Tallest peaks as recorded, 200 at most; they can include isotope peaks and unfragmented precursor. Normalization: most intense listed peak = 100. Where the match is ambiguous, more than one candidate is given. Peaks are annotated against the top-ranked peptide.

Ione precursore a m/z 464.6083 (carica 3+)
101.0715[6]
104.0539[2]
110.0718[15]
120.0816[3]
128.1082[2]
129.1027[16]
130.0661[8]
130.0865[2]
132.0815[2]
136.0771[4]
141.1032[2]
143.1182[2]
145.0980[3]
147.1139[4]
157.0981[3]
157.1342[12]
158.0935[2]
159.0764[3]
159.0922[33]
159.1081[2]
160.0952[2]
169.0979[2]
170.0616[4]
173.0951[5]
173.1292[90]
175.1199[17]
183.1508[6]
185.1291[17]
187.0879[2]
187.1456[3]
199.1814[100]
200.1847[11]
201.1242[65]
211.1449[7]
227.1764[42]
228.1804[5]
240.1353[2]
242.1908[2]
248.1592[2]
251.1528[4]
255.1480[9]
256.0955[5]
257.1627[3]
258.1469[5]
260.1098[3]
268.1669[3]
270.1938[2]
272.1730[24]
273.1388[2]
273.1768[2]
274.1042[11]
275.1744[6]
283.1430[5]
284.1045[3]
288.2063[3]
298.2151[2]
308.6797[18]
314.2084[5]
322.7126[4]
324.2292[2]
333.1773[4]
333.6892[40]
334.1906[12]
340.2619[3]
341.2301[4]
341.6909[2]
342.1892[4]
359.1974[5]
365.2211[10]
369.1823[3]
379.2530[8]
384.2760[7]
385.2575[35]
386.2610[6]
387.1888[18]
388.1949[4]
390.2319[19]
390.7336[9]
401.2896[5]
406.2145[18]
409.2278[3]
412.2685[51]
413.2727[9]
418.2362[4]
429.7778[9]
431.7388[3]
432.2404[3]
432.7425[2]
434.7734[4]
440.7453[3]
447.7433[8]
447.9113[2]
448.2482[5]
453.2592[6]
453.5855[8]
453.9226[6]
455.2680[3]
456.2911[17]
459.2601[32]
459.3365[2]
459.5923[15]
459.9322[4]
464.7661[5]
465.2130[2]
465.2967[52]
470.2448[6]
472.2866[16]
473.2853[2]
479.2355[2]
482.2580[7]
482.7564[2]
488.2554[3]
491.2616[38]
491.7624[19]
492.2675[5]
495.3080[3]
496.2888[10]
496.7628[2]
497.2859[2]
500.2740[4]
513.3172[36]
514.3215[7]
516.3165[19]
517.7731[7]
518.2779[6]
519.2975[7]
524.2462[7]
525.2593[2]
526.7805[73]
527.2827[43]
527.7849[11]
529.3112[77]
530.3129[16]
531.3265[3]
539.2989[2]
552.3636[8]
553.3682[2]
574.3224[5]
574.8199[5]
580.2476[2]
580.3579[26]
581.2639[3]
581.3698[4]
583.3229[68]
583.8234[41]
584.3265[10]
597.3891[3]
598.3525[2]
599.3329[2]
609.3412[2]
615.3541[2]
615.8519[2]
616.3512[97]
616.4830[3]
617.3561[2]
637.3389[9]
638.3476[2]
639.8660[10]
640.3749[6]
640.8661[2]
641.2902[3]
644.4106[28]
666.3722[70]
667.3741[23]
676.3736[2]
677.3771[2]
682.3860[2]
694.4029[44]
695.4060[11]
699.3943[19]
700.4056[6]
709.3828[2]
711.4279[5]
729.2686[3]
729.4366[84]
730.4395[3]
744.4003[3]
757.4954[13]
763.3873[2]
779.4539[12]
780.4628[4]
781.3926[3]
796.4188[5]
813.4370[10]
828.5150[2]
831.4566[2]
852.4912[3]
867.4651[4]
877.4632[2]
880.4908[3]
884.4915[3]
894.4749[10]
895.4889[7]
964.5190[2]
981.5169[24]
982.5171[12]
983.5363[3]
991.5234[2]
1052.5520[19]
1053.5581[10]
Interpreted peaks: 175.1199: y1; 272.1730: y2; 385.2575: y3; 472.2866: y4; 529.3112: y5; 666.3722: y6; 333.6892: y6++; 779.4539: y7; 390.2319: y7++; 894.4749: y8; 447.7433: y8++; 981.5169: y9; 491.2616: y9++; 1052.5520: y10; 526.7805: y10++; 583.3229: y11++; 639.8660: y12++; 227.1764: b2; 340.2619: b3; 158.0935: y1-NH3; 255.1480: y2-NH3; 455.2680: y4-NH3; 877.4632: y8-NH3; 482.2580: y9-H2O++; 517.7731: y10-H2O++; 574.3224: y11-H2O++; 199.1814: a2; 157.1342: int. IA-CO; 159.0764: int. AS; 173.1292: int. SL-CO; 183.1508: int. LP-CO; 185.1291: int. IA; 201.1242: int. SL; 211.1449: int. LP; 240.1353: int. GSL-H2O; 251.1528: int. IH; 256.0955: int. ASD-H2O; 258.1469: int. GSL; 274.1042: int. ASD; 298.2151: int. LIA; 387.1888: int. IASD; 110.0718: immonium H; 200.1847: a2 iso1; 228.1804: b2 iso1; 273.1768: y2 iso1; 334.1906: y6++ iso1; 386.2610: y3 iso1; 388.1949: int. IASD iso1; 390.7336: y7++ iso1; 448.2482: y8++ iso1; 473.2853: y4 iso1; 482.7564: y9-H2O++ iso1; 491.7624: y9++ iso1; 492.2675: y9++ iso2; 518.2779: y10-H2O++ iso1; 527.2827: y10++ iso1; 527.7849: y10++ iso2; 530.3129: y5 iso1; 574.8199: y11-H2O++ iso1; 583.8234: y11++ iso1; 584.3265: y11++ iso2; 667.3741: y6 iso1; 780.4628: y7 iso1; 982.5171: y9 iso1; 1053.5581: y10 iso1
Peptide call: LLIASDIHGSLPR, near certain
Bonds covered: 12 of 12
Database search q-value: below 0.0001
Protein match: Phosphoesterase (DVU_0660, Q72EB8)
Neutral mass: 1390.803 Da
Residues the ladder does not order: none

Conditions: Species in the dataset: Nitratidesulfovibrio vulgaris str. Hildenborough and Methanococcus maripaludis S2. The sample: material: whole cells; medium: CCMA medium, anaerobic, 37 °C; time: stationary phase. The digest was prepared with trypsin. Spectra were recorded on Orbitrap Exploris 480 using HCD fragmentation.